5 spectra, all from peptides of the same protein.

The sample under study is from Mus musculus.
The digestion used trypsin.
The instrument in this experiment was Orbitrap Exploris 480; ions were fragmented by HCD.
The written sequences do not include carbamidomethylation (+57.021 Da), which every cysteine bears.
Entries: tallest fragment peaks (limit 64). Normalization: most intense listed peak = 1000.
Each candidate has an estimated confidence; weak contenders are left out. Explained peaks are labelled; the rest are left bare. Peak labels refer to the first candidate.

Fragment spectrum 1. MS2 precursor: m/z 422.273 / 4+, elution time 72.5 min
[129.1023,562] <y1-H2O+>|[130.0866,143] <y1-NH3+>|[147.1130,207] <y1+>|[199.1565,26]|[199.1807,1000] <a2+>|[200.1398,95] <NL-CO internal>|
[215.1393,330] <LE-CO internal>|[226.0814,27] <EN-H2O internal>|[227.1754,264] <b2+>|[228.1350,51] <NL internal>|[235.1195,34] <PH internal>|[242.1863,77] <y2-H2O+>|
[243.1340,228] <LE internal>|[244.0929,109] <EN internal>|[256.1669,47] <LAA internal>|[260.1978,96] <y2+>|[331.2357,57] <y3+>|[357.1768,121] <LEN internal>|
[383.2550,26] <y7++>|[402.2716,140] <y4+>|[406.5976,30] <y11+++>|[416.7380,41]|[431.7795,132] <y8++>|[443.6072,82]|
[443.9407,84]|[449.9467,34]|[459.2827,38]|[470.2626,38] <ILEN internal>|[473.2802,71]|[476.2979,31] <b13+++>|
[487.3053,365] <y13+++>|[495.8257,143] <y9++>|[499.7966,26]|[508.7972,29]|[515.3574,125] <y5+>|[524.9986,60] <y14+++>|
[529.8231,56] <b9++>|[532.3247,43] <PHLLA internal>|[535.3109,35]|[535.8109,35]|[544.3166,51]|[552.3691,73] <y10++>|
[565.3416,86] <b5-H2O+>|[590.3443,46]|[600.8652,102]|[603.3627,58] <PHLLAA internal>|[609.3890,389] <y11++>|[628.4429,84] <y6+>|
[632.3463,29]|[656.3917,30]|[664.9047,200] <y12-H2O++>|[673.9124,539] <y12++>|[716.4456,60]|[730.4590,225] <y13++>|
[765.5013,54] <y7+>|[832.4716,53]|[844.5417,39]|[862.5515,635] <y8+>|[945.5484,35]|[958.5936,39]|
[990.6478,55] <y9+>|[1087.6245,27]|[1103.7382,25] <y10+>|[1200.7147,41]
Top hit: LILENLKPHLLAALK
Confidence in the match: 0.99
Alternative assignments: none in contention

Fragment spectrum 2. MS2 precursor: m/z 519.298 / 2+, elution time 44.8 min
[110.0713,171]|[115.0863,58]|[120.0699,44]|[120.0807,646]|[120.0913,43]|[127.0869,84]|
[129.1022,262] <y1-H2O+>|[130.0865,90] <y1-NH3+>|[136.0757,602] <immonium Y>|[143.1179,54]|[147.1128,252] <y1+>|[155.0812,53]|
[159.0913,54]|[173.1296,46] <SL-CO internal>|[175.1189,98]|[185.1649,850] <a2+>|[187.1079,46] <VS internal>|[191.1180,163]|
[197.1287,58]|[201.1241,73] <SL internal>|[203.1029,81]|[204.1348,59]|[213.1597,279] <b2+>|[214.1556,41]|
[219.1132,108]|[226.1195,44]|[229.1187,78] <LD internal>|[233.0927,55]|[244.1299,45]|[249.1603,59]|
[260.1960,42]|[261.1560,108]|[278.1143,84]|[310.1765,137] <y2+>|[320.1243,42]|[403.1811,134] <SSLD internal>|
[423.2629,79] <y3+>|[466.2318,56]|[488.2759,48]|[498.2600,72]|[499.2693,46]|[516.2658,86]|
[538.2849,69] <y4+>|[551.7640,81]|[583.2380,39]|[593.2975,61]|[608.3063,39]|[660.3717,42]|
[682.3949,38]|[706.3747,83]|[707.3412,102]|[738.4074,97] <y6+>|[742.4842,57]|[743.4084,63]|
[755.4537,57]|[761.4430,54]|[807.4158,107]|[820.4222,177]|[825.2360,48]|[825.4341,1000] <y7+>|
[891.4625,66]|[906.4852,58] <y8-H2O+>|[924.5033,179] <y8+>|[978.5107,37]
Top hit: IVSSLDLYK
Confidence in the match: 0.99
Alternative assignments: none in contention

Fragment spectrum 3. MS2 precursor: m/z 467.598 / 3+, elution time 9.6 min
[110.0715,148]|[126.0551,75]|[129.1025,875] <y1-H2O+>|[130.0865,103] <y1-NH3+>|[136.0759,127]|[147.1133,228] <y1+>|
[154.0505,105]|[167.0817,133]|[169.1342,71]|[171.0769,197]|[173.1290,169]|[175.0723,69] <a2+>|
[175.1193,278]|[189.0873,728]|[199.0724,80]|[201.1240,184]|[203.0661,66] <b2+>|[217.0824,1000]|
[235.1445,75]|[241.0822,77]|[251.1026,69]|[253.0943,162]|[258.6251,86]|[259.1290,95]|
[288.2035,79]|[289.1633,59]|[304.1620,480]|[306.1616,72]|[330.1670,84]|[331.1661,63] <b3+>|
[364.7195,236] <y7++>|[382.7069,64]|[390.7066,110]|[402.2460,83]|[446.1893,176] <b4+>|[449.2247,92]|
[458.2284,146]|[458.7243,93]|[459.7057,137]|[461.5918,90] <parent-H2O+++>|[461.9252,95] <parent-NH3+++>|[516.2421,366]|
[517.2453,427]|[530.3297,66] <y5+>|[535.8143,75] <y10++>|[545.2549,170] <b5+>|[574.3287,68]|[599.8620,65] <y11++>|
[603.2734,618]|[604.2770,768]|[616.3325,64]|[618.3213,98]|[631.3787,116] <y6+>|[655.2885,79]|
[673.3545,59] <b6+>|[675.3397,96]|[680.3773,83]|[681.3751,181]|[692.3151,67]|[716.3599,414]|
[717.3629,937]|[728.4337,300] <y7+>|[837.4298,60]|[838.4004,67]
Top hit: SDKDVKPTALAQK
Confidence in the match: 0.99
Alternative assignments: none in contention
Likely interfering peptide: SEISPDER [z=2] - 175.1193 y1+ | 217.0824 b2+ | 304.1620 y2+ | 330.1670 b3+ | 516.2421 y4+ | 603.2734 y5+ | 716.3599 y6+

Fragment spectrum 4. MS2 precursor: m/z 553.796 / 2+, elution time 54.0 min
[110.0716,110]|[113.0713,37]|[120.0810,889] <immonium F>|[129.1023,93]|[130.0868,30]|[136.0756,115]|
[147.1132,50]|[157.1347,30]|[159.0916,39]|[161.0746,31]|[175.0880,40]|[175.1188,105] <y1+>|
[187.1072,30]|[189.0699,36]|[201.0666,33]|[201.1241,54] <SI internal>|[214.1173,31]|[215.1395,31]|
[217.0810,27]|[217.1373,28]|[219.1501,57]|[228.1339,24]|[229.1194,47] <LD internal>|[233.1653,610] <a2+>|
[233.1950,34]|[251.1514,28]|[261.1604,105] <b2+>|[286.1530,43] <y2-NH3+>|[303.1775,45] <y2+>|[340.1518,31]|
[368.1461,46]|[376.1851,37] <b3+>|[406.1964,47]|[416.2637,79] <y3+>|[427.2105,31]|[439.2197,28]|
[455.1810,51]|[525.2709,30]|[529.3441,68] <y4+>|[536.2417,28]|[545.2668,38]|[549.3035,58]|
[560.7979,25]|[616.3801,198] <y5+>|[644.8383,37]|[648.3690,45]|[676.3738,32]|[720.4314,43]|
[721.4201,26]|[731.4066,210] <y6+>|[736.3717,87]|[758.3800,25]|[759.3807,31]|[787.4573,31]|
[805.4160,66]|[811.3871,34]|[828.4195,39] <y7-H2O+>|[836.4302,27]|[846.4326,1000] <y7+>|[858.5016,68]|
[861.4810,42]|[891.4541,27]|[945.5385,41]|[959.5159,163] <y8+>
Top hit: FLDDSILQR
Confidence in the match: 0.99
Alternative assignments: none in contention

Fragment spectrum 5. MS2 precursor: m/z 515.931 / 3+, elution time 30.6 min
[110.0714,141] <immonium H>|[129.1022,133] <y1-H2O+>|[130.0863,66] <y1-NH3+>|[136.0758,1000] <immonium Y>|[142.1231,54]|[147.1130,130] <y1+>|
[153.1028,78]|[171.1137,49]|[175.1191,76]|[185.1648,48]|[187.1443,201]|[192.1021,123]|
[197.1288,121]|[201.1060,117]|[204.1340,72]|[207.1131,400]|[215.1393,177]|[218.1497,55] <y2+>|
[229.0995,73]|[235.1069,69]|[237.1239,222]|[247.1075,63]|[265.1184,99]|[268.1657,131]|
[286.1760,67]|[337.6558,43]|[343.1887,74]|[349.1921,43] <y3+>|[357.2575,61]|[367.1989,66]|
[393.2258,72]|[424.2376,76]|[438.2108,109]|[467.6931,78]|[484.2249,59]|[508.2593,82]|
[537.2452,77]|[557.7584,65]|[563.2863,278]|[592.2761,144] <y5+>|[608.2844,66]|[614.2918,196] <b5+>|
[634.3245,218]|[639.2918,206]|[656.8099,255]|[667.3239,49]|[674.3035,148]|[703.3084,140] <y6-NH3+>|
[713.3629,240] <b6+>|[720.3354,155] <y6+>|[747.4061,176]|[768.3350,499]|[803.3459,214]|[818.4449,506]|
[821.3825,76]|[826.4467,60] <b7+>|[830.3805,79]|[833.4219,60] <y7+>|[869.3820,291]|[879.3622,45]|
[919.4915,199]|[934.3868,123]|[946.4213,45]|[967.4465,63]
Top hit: YLHEAVLQNEMAK
Confidence in the match: 0.99
Alternative assignments: none in contention
Likely interfering peptide: AYPTFHYYHYGK [z=3] - 204.1340 y2+ | 235.1069 b2+ | 367.1989 y3+ | 667.3239 y5+ | 830.3805 y6+ | 967.4465 y7+

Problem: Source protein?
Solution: Sacsin (Sacs, Q9JLC8).